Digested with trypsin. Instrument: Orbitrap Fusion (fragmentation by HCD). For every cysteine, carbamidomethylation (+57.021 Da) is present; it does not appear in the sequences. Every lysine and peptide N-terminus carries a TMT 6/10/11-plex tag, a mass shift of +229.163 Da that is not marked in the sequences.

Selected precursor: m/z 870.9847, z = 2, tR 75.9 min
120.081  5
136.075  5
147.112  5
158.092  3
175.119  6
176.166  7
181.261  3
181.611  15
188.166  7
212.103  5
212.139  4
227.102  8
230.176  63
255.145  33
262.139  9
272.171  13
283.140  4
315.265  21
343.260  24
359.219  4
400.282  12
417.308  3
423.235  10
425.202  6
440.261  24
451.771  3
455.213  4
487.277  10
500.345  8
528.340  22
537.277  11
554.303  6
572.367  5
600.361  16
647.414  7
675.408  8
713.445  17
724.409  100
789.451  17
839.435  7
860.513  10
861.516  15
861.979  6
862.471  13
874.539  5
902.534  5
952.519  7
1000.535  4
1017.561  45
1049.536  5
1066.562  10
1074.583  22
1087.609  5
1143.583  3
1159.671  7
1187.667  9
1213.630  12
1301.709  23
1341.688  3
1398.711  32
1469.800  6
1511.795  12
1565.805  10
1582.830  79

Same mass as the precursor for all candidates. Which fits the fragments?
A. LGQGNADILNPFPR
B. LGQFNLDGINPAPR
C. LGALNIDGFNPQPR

It's B: LGQFNLDGINPAPR. Matching b and y ions: 9 for A, 22 for B and 7 for C.

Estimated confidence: firm, 99%
Peak identities: 175.119 [y1+]; 272.171 [y2+]; 440.261 [y4+]; 554.303 [y5+]; 724.409 [y7+]; 839.435 [y8+]; 952.519 [y9+]; 1066.562 [y10+]; 1213.630 [y11+]; 1341.688 [y12+]; 1398.711 [y13+]; 343.260 [b1+]; 400.282 [b2+]; 528.340 [b3+]; 675.408 [b4+]; 789.451 [b5+]; 902.534 [b6+]; 1017.561 [b7+]; 1074.583 [b8+]; 1187.667 [b9+]; 1301.709 [b10+]; 1469.800 [b12+]; 158.092 [y1-NH3+]; 255.145 [y2-NH3+]; 423.235 [y4-NH3+]; 537.277 [y5-NH3+]; 1049.536 [y10-NH3+]; 1000.535 [b7-NH3+]; 315.265 [a1+]; 500.345 [a3+]; 874.539 [a6+]; 1159.671 [a9+]; 861.979 [precursor-H2O++]; 862.471 [precursor-NH3++]; 212.103 [int NP]; 283.140 [int NPA]; 120.081 [F immonium]